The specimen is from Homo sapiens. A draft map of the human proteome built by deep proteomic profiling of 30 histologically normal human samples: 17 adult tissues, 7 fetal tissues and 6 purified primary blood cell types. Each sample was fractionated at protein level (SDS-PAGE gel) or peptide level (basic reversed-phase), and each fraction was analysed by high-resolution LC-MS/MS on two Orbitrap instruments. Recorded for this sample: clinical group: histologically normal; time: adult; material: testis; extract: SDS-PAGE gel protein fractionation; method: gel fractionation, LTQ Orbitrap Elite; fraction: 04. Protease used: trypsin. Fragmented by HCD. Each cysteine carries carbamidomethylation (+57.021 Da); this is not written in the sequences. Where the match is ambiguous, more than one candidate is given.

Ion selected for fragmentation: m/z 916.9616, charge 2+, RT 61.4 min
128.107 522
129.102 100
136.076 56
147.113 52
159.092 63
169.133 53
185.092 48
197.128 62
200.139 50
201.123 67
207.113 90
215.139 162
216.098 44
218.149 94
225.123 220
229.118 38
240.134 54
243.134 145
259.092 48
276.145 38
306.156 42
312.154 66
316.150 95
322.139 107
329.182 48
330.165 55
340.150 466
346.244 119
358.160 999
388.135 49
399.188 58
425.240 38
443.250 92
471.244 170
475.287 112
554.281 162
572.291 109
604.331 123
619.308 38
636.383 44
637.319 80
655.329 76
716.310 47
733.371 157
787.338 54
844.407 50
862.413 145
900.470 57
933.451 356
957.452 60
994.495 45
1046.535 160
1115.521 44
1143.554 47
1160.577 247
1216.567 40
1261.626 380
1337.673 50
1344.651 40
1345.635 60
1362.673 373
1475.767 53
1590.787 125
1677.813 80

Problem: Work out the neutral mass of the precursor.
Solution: The value is 1831.909 Da, the product of (m/z − 1.00728) and 2.

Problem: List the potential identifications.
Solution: (ac)-ISDLTTNLAEEEEKAK
Reliability: confident

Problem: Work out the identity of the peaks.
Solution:
147.113: y1
218.149: y2
346.244: y3
475.287: y4
604.331: y5
733.371: y6
862.413: y7
933.451: y8
1046.535: y9
1160.577: y10
1261.626: y11
1362.673: y12
1475.767: y13
1590.787: y14
1677.813: y15
243.134: b2
358.160: b3
471.244: b4
572.291: b5
900.470: b8
129.102: y1-18
200.139: y2-18
201.123: y2-17
844.407: y7-18
1143.554: y10-17
1344.651: y12-18
1345.635: y12-17
225.123: b2-18
340.150: b3-18
554.281: b5-18
655.329: b6-18
128.107: a1
215.139: a2
330.165: a3
443.250: a4
216.098: int TN
229.118: int DL
259.092: int EE
316.150: int SDL
329.182: int TNL
388.135: int EEE

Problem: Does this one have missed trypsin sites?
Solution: Uncut after K14; total 1.

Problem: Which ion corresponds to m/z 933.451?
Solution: Assignment for m/z 933.451: y8, i.e. the last 8 residues (AEEEEKAK), charge 1+.